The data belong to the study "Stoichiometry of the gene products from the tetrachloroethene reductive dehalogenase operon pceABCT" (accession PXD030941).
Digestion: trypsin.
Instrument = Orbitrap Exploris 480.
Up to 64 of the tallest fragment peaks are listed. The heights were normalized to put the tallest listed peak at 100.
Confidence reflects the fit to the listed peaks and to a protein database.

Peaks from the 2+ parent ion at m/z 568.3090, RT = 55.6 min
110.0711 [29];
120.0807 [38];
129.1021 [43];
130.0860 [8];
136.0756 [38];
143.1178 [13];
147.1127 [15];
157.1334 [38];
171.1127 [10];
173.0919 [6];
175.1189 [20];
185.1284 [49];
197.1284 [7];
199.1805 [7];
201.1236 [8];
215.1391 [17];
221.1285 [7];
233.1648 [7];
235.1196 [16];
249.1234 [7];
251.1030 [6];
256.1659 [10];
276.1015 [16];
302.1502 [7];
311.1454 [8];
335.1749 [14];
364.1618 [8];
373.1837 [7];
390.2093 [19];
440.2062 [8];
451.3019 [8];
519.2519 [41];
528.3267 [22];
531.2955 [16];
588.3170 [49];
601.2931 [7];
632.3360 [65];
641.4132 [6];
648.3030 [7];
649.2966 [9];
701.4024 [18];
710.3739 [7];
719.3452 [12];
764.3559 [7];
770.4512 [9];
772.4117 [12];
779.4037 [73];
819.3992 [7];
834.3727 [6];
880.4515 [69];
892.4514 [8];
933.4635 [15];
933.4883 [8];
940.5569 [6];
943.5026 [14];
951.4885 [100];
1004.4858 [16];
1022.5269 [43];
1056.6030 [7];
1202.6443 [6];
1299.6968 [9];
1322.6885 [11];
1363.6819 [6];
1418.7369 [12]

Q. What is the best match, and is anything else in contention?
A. LAATFLESQR
Assignment confidence: firm, 99%

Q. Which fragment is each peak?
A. 120.08: F immonium, 157.13: a2, 173.09: internal AT, 175.12: y1, 185.13: b2, 221.13: internal TF-CO, 249.12: internal TF, 256.17: b3, 373.18: y3-NH3, 390.21: y3, 519.25: y4, 632.34: y5, 779.40: y6, 880.45: y7, 951.49: y8, 1022.53: y9

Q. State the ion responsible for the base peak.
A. m/z 951.4885 is y8: the last 8 residues (ATFLESQR), charge 1+.

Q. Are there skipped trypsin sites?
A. No.

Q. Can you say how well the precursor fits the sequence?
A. Using the theoretical m/z of 568.3089, one obtains an error of +0.1 ppm.

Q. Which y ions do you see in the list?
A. y1, y3, y4, y5, y6, y7, y8 and y9.